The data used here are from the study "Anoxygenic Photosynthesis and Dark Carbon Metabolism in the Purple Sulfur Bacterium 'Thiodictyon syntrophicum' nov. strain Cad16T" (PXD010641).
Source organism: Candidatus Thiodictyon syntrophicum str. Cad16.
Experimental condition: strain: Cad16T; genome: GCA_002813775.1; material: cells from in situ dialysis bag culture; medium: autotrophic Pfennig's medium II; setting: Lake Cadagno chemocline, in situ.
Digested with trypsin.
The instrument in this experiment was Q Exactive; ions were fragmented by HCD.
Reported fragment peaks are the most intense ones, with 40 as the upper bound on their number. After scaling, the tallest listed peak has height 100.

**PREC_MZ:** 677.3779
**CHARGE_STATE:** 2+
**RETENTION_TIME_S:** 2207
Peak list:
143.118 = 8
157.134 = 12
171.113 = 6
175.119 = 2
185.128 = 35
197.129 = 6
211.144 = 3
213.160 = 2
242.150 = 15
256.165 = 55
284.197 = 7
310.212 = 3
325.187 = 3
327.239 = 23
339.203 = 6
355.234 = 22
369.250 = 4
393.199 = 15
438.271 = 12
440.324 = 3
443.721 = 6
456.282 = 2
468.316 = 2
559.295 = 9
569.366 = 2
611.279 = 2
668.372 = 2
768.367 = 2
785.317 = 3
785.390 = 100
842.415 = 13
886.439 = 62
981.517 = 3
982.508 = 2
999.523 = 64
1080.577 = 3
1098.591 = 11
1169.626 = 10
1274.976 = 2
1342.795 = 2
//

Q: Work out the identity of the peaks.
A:
785.390: y6
999.523: y8
886.439: y7
256.165: b3
185.128: b2
327.239: a4
355.234: b4
242.150: internal-AAV
393.199: y6++
157.134: a2
1098.591: y9
1169.626: y10
559.295: y4
143.118: internal-AV-CO
284.197: internal-AVL
171.113: internal-AV
443.721: y7++
981.517: y8-H2O
440.324: a5
1080.577: y9-H2O
569.366: b6
175.119: y1
668.372: prec-H2O++
468.316: b5
611.279: internal-PEQQQ
213.160: internal-VL
768.367: y6-NH3

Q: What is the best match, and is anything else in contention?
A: IAAVLTPEQQQR, 0.99

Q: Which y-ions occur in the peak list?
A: y1, y4, y6, y7, y8, y9 and y10.